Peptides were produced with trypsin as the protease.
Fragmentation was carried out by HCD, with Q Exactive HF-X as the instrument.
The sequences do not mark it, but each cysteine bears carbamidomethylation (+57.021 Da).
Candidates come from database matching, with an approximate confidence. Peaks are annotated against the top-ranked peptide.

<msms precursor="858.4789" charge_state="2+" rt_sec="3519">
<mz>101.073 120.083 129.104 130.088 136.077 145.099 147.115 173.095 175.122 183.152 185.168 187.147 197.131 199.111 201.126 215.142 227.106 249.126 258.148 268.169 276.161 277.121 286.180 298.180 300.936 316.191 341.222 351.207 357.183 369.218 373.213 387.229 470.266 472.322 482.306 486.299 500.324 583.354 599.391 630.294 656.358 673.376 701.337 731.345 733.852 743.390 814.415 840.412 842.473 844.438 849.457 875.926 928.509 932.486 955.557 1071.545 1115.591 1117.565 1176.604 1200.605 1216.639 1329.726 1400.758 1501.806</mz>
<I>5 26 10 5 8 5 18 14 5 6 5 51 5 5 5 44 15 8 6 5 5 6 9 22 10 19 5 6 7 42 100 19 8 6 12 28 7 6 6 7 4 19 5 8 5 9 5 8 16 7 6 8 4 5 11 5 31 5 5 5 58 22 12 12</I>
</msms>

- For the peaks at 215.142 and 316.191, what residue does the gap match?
  Gap: 101.049 | Match: threonine (T) | Residue mass: 101.048

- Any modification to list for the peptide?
  No modification to report.

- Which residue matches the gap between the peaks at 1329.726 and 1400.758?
  The distance between the peaks is 71.032, which fits the residue mass of alanine (A), 71.037.

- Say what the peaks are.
  147.115 y(1), 276.161 y(2), 373.213 y(3), 486.299 y(4), 842.473 y(7), 955.557 y(8), 1115.591 y(9), 1216.639 y(10), 1329.726 y(11), 1400.758 y(12), 1501.806 y(13), 215.142 b(2), 316.191 b(3), 387.229 b(4), 1117.565 b(10), 129.104 y(1)-H2O, 130.088 y(1)-NH3, 258.148 y(2)-H2O, 656.358 y(11)-H2O²⁺, 197.131 b(2)-H2O, 298.180 b(3)-H2O, 369.218 b(4)-H2O, 482.306 b(5)-H2O, 583.354 b(6)-H2O, 743.390 b(7)-H2O, 187.147 a(2), 145.099 int TA-CO, 173.095 int TA, 199.111 int PE-CO, 227.106 int PE, 268.169 int LTA-H2O, 286.180 int LTA, 357.183 int INE, 470.266 int INEI

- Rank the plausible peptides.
  TLTALTCINEILPEK (99%)

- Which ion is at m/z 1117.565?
  The peak at m/z 1117.565 is assigned to b(10), which represents the first 10 residues (TLTALTCINE), charge 1+.

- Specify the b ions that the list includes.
  b2, b3, b4 and b10.

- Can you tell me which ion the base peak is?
  That's y(3) at m/z 373.213, in other words the last 3 residues (PEK), charge 1+.

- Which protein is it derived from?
  Carboxymuconolactone decarboxylase family protein (RAK27_17295, A0AAW9JXR4, Carnobacterium maltaromaticum), residues 237 to 251.